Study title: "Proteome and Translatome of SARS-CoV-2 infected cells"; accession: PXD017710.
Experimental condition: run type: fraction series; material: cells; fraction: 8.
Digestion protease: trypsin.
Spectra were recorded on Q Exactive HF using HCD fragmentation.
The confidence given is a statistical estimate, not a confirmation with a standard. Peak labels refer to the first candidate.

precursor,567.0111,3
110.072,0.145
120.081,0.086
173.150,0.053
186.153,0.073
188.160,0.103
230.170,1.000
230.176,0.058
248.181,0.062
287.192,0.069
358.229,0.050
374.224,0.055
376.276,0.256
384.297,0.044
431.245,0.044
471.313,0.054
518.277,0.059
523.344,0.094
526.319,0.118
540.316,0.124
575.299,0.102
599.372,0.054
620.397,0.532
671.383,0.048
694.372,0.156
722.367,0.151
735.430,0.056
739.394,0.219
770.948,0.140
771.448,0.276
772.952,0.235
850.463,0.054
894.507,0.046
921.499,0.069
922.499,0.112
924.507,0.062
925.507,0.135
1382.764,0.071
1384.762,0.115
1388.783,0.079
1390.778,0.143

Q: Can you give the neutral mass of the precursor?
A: It comes to 1698.011 Da, via (m/z − 1.00728) × 3.

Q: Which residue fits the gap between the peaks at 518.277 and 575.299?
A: Delta = 57.022; match: glycine (G) (residue mass 57.021).

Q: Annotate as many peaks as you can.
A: 376.276 (y1); 523.344 (y2); 620.397 (y3); 287.192 (b1); 374.224 (b2); 431.245 (b3); 518.277 (b4); 575.299 (b5); 722.367 (b6); 540.316 (b7 2+); 694.372 (a6); 120.081 (Imm-F); 230.170 (cleaved tag)

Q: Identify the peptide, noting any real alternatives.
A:
1. (+229.16)-GSGSGFK(+229.16)PFK(+229.16), high

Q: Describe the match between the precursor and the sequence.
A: The m/z calculates to 567.0097, so the error is +2.4 ppm.